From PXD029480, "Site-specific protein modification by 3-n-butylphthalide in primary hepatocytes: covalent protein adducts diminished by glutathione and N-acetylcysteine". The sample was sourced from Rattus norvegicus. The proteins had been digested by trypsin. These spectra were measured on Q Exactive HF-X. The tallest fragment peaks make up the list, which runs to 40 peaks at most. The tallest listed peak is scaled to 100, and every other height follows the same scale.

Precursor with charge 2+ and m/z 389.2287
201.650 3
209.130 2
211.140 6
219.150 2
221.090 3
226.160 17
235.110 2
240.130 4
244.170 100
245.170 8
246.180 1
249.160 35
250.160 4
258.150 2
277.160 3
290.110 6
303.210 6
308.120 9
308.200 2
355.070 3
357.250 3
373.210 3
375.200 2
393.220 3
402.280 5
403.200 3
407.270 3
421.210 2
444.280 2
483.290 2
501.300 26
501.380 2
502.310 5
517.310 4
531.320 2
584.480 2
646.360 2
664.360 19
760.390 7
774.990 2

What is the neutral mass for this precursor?
776.443 Da, obtained as 2 × (m/z − 1.00728).

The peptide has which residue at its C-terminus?
Lysine, i.e. K.

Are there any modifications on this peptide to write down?
No, none.

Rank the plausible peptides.
#1 LYGSIPK 98%

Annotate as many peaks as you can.
internal YG (221.090), y2 (244.170), a2 (249.160), b2 (277.160), y3 (357.250), b4-H2O (403.200), b4 (421.210), y4 (444.280), y5-H2O (483.290), y5 (501.300), y6-H2O (646.360), y6 (664.360)

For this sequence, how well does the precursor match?
The error is -0.5 ppm, given a calculated m/z of 389.2289.